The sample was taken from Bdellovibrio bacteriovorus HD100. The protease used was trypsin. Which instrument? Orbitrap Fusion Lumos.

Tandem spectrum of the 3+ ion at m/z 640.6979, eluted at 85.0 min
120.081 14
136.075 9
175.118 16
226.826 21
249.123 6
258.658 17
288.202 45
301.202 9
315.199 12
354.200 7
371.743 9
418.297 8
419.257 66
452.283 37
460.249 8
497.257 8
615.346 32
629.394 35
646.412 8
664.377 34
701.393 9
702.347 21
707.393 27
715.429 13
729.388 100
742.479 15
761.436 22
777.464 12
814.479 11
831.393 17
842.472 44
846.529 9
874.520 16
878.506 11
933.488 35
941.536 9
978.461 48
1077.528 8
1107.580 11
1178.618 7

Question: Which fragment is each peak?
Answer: 120.081 imm. F, 175.118 y(1)+, 419.257 b(1)+, 629.394 b(3)+, 664.377 y(6)+, 742.479 b(4)+, 777.464 y(7)+, 878.506 y(8)+, 1107.580 y(10)+, 1178.618 y(11)+

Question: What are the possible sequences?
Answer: [TMTpro]-NPLLANDTIGTLAFR
Certainty: 99%
Further peaks fit a co-eluting peptide: [TMTpro]-FYNLVFENQGDLR [z=3] - 288.202 y(2)+, 460.249 y(4)+, 615.346 b(2)+, 729.388 b(3)+, 831.393 y(7)+, 842.472 b(4)+, 941.536 b(5)+, 978.461 y(8)+, 1077.528 y(9)+